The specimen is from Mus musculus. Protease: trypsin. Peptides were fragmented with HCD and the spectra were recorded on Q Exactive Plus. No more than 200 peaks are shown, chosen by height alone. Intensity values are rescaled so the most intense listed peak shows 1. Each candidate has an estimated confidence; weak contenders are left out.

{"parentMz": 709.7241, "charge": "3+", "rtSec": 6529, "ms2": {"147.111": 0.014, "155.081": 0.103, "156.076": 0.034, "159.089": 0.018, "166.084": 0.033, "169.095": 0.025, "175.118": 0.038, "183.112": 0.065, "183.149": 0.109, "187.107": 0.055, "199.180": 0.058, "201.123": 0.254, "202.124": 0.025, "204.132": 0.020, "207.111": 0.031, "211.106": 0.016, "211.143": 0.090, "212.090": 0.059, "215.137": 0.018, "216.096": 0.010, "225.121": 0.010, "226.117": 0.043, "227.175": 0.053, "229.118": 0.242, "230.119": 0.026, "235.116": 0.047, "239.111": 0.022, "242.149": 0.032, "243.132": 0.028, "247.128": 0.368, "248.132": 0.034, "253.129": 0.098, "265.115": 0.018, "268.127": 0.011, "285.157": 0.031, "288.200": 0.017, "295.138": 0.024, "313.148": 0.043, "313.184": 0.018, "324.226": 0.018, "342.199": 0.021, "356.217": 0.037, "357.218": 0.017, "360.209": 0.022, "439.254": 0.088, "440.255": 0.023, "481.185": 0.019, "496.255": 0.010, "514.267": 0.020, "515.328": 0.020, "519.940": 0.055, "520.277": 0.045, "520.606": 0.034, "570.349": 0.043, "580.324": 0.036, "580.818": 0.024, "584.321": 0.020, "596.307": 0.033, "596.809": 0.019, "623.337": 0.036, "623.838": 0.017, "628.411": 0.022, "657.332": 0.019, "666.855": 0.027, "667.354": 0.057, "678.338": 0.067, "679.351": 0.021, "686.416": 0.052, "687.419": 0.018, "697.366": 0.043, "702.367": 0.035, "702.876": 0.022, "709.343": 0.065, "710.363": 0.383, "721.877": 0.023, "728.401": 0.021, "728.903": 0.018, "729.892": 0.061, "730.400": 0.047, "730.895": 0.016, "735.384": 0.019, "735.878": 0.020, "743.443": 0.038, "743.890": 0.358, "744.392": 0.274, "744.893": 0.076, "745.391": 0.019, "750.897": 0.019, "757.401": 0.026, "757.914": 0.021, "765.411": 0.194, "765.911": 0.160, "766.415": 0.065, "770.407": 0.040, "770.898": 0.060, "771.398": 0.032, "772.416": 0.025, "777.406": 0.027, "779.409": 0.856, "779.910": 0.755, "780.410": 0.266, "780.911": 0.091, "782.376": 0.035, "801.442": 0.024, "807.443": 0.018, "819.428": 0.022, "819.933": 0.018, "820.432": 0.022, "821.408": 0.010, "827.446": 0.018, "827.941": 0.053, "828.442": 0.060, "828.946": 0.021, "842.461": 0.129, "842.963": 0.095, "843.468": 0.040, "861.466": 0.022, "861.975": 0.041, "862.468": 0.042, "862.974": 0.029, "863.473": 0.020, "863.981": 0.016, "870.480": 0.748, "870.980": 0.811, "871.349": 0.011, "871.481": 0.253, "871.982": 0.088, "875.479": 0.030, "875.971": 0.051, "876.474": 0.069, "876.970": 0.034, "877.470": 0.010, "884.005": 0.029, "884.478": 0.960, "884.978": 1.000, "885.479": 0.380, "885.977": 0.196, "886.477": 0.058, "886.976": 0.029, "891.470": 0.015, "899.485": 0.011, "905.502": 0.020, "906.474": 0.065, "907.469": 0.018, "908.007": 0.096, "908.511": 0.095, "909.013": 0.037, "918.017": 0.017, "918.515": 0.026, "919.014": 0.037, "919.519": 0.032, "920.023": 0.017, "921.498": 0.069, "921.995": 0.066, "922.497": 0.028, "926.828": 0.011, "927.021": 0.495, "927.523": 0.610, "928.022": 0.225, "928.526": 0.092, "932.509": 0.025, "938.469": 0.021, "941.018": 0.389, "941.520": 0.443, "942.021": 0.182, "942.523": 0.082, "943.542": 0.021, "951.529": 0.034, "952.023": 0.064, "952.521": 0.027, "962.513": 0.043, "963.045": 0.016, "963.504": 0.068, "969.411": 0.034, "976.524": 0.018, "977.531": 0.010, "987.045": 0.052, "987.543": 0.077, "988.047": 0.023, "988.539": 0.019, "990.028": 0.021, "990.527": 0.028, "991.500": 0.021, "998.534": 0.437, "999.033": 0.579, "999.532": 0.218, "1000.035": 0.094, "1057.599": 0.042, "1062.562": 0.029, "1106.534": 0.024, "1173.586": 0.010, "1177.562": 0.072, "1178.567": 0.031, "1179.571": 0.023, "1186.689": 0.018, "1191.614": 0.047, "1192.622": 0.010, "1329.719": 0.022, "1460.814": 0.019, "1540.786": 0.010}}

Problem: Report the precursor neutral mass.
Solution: Subtract 1.00728 from the m/z and multiply the result by 3: 2126.150 Da.

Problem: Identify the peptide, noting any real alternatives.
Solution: GPASPTRPAAPRPTEAPLLDL
Est. probability: 0.99

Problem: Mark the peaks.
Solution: y2 = 247.128, y3 = 360.209, y5 = 570.349, y14 = 1460.814, y17++ = 908.007, y18++ = 951.529, y19++ = 987.045, b2 = 155.081, b3 = 226.117, b4 = 313.148, b7 = 667.354, b10 = 906.474, b12++ = 580.324, b15++ = 743.890, b16++ = 779.409, b17++ = 827.941, b18++ = 884.478, b19++ = 941.018, b20++ = 998.534, y2-H2O = 229.118, y3-H2O = 342.199, y17-NH3++ = 899.485, b4-H2O = 295.138, b15-NH3++ = 735.384, b16-NH3 = 1540.786, b16-H2O++ = 770.407, b16-NH3++ = 770.898, b17-NH3++ = 819.428, b18-H2O++ = 875.479, b18-NH3++ = 875.971, b19-NH3++ = 932.509, b20-NH3++ = 990.028, a4 = 285.157, internal PL-CO = 183.149, internal LL-CO = 199.180, internal PL = 211.143, internal LL = 227.175, internal PLL = 324.226, internal PLLD = 439.254, y2-H2O isotope = 230.119, y2 isotope = 248.132, internal PLLD isotope = 440.255, b15++ isotope = 744.392, b15++ 2nd isotope = 744.893, b15++ 3rd isotope = 745.391, b16-NH3++ isotope = 771.398, b16++ isotope = 779.910, b16++ 2nd isotope = 780.410, b16++ 3rd isotope = 780.911, b17-NH3++ isotope = 819.933, b17-NH3++ 2nd isotope = 820.432, b17++ isotope = 828.442, b17++ 2nd isotope = 828.946, b18-NH3++ isotope = 876.474, b18-NH3++ 2nd isotope = 876.970, b18-NH3++ 3rd isotope = 877.470, b18++ isotope = 884.978, b18++ 2nd isotope = 885.479, b18++ 3rd isotope = 885.977, y17++ isotope = 908.511, y17++ 2nd isotope = 909.013, b19++ isotope = 941.520, b19++ 2nd isotope = 942.021, b19++ 3rd isotope = 942.523, y18++ isotope = 952.023, y18++ 2nd isotope = 952.521, y19++ isotope = 987.543, y19++ 2nd isotope = 988.047, b20-NH3++ isotope = 990.527, b20++ isotope = 999.033, b20++ 2nd isotope = 999.532, b20++ 3rd isotope = 1000.035

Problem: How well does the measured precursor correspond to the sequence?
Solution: Computed m/z 709.7234, giving +1.0 ppm error.

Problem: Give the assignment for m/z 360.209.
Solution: Ion: y3. m/z: 360.209. Corresponds to the last 3 residues (LDL), charge 1+.

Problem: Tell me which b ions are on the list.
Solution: b2, b3, b4, b7, b10, b12, b15, b16, b17, b18, b19 and b20.